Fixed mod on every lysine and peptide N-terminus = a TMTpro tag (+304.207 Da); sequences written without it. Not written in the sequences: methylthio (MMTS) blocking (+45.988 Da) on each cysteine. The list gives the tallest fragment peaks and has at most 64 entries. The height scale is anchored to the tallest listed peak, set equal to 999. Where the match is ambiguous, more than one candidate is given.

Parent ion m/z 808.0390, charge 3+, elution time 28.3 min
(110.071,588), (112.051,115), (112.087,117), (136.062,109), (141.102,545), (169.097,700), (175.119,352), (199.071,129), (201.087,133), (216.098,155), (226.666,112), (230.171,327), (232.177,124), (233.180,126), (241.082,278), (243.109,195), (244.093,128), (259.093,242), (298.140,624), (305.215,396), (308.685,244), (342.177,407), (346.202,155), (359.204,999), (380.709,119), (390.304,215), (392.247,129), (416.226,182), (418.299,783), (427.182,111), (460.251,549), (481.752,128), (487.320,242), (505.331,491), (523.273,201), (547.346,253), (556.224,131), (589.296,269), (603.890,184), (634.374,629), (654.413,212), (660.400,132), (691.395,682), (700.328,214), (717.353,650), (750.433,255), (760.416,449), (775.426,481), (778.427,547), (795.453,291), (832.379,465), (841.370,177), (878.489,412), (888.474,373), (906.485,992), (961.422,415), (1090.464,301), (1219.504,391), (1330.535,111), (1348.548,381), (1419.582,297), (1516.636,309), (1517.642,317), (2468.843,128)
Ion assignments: 175.119 y1 +R | 359.204 y3 +PS | 460.251 y4 +T | 589.296 y5 +E | 717.353 y6 +Q | 832.379 y7 +D | 961.422 y8 +E | 1090.464 y9 +E | 1219.504 y10 +E | 1348.548 y11 +E | 1419.582 y12 +A | 1516.636 y13 +P | 418.299 b1 +L | 505.331 b2 +S | 634.374 b3 +E | 691.395 b4 +G | 778.427 b5 +S | 906.485 b6 +Q | 342.177 y3-17 | 700.328 y6-17 | 1330.535 y11-18 | 487.320 b2-18 | 760.416 b5-18 | 888.474 b6-18 | 390.304 a1 | 750.433 a5 | 878.489 a6 | 141.102 int. PA-28 | 169.097 int. PA | 201.087 int. AE | 216.098 int. SQ | 241.082 int. EE-18 | 244.093 int. DQ | 259.093 int. EE | 298.140 int. PAE | 427.182 int. PAEE | 556.224 int. PAEEE | 112.087 immonium R-17 | 305.215 tag ion | 1517.642 y13 isotope
Best hit: LSEGSQPAEEEEDQETPSR
Chance of being right: 0.99
Lower-ranked matches: none found
Mods: only the fixed ones
Chemical formula: C92[13C]7H157N25[15N]2O43
Theoretical neutral mass: 2421.1104 Da
Precursor mass error: -6.3 ppm
Species: Homo sapiens
Order not fixed by the main ion series: P17-S18

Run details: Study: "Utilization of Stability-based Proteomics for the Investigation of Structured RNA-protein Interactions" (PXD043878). The biological source of the sample is Homo sapiens. Experimental condition: strain: LNCaP; material: nuclear lysate. Peptides were generated by digestion with trypsin. Acquired on Orbitrap Exploris 480 with HCD.